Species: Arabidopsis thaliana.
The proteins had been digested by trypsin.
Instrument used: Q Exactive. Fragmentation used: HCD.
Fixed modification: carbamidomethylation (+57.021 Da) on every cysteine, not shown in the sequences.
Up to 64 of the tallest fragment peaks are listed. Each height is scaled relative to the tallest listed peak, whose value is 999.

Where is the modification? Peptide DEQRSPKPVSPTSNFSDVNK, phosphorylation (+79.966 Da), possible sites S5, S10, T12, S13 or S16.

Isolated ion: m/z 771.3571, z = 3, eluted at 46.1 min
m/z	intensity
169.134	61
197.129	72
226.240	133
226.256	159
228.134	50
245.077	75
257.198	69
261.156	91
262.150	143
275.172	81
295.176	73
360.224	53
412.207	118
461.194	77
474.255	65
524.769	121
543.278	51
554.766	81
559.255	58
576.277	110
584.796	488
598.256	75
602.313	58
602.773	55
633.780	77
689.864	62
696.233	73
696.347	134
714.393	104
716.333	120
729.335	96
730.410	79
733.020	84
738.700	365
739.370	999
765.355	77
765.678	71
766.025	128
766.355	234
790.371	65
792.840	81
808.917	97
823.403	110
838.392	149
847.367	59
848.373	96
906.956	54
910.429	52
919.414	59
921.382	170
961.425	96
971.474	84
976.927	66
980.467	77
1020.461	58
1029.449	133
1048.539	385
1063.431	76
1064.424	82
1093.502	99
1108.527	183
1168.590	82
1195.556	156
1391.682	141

The assignment to S5 agrees with y15^2 at 808.917, b7 at 921.382 and y11 at 1195.556, while the assignment to S10 does not. A fit to b7 at 921.382, y10 at 1108.527 and y11 at 1195.556 is obtained with S5 and not with T12. There is a fit between b7 at 921.382, y10 at 1108.527 and y11 at 1195.556 and S5, and none between b7 at 921.382, y10 at 1108.527 and y11 at 1195.556 and S13. The modified residue is S5: DEQRS[Phospho]PKPVSPTSNFSDVNK.

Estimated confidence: 0.99
Peak labels: {"parent-98^3": 738.700, "y10": 1108.527, "b7": 921.382, "y11": 1195.556, "y13": 1391.682, "y13^2": 696.347, "y7^2": 412.207, "y7": 823.403, "y15^2": 808.917, "y2": 261.156, "y19^3": 733.020, "y10^2": 554.766, "b7^2": 461.194, "parent-18^3": 765.355, "b5-98": 598.256, "b2": 245.077, "b5": 696.233, "parent-17^3": 765.678, "b17^2": 976.927, "b16^2": 919.414, "b9^2": 559.255, "b11-98^2": 602.313, "b10^2": 602.773, "y3": 360.224, "y8": 910.429}